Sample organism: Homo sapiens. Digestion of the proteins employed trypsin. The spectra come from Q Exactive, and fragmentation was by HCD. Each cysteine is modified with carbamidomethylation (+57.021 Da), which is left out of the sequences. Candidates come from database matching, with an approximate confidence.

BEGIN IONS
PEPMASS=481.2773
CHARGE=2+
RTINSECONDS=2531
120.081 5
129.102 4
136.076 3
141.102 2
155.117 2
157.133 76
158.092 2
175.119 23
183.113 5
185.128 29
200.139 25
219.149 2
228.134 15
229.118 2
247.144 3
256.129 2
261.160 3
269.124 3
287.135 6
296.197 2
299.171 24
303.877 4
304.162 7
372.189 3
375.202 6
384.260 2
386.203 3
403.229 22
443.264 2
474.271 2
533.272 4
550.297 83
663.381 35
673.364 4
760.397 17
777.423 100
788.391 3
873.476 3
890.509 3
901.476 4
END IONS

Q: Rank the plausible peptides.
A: ALNIFVER
Match confidence: near certain, 99%
Other possibilities: none

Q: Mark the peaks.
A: y1 +R = 175.12; y2 +E = 304.16; y3 +V = 403.23; y4 +F = 550.30; y5 +I = 663.38; y6 +N = 777.42; y7 +L = 890.51; b2 +AL = 185.13; b3 +N = 299.17; y1-NH3 = 158.09; y2-NH3 = 287.14; y3-NH3 = 386.20; y4-NH3 = 533.27; y6-NH3 = 760.40; y7-NH3 = 873.48; a2 = 157.13; int. LN-CO = 200.14; int. FV-CO = 219.15; int. LN = 228.13; int. VE = 229.12; int. FV = 247.14; int. IF = 261.16; int. NIF = 375.20; int. NIFV = 474.27; immonium F = 120.08

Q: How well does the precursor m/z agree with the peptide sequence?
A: Error in ppm: +0.8 (calculated m/z 481.2769).

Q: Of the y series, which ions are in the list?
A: y1, y2, y3, y4, y5, y6 and y7.

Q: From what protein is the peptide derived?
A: 5'-AMP-activated protein kinase subunit gamma-2 (PRKAG2, Q9UGJ0), residues 448 to 455.